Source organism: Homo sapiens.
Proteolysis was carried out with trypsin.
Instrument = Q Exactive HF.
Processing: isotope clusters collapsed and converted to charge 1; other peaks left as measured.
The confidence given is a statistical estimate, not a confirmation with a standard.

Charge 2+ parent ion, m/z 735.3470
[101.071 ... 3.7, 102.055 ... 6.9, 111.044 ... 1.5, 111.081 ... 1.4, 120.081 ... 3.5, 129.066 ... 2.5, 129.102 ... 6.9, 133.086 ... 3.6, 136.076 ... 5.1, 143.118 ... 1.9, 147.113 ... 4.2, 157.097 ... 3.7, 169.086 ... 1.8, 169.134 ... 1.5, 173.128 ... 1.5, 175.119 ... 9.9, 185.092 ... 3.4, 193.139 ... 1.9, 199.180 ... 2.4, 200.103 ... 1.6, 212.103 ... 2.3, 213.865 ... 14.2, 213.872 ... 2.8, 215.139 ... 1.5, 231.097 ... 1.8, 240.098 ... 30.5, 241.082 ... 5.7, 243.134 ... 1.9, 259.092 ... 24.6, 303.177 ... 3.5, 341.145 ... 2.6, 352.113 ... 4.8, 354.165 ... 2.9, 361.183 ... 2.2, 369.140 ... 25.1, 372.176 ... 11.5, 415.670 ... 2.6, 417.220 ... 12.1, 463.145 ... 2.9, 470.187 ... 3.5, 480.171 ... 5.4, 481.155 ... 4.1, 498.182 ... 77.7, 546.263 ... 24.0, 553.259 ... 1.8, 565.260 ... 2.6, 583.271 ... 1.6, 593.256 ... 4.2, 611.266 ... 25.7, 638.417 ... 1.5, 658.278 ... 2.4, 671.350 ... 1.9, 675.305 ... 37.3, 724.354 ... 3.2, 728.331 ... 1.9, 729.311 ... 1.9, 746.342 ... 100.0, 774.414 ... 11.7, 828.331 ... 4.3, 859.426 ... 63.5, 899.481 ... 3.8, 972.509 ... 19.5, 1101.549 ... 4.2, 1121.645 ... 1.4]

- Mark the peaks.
  y1 +R = 175.12, y2 +Q = 303.18, y3 +N = 417.22, y4 +E = 546.26, y5 +E = 675.31, y6 +A = 746.34, y7 +L = 859.43, y8 +L = 972.51, y9 +E = 1101.55, b2 +(pyro)-QQ = 240.10, b3 +E = 369.14, b4 +E = 498.18, b5 +L = 611.27, b6 +L = 724.35, y5-NH3 = 658.28, y6-H2O = 728.33, y6-NH3 = 729.31, b3-NH3 = 352.11, b4-H2O = 480.17, b4-NH3 = 481.16, b5-H2O = 593.26, a2 = 212.10, a3 = 341.15, a4 = 470.19, a5 = 583.27, internal EL-CO = 215.14, internal EE-CO = 231.10, internal EE-H2O = 241.08, internal EL = 243.13, internal EE = 259.09, internal EEL-H2O = 354.17, internal EEL = 372.18, immonium Q = 101.07, immonium E = 102.06

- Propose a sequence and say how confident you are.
  1. (pyro)-QQEELLAEENQR | very strong, 99%

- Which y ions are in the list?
  y1, y2, y3, y4, y5, y6, y7, y8 and y9.